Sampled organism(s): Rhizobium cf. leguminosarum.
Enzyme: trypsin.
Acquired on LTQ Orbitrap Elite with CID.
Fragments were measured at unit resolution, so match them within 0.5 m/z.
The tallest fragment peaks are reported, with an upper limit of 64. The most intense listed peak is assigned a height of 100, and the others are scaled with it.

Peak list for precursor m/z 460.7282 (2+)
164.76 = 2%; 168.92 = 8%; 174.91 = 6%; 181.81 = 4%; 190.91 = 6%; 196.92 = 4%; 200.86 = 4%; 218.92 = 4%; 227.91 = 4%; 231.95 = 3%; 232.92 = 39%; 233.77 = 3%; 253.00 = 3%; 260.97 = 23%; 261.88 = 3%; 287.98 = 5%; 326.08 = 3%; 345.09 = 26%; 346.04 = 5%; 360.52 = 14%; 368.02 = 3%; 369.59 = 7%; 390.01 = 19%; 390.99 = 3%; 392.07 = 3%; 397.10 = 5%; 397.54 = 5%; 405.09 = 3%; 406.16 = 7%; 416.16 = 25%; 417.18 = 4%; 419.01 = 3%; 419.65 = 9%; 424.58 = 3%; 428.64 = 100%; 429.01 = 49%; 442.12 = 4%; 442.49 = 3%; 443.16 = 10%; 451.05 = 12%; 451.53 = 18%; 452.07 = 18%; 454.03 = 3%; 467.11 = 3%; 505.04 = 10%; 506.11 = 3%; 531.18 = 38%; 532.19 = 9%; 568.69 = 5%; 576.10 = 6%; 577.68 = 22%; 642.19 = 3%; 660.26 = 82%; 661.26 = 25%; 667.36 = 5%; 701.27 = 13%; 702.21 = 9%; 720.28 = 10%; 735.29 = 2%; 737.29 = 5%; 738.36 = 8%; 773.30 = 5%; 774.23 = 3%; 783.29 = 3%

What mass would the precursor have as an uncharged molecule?
919.442 Da = 2 × (m/z − 1.00728).

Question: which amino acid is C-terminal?
R = arginine.

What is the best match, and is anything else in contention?
M(ox)LEDAGLR
Reliability: 99%

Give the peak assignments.
174.91 (y1); 232.92 (a2); 260.97 (b2); 345.09 (y3); 390.01 (b3); 390.99 (b3 iso1); 416.16 (y4); 417.18 (y4 iso1); 451.53 (precursor-H2O 2+); 505.04 (b4); 506.11 (b4 iso1); 531.18 (y5); 532.19 (y5 iso1); 576.10 (b5); 642.19 (y6-H2O); 660.26 (y6); 661.26 (y6 iso1); 773.30 (y7); 774.23 (y7 iso1)

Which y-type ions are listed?
y1, y3, y4, y5, y6 and y7.

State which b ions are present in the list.
b2, b3, b4 and b5.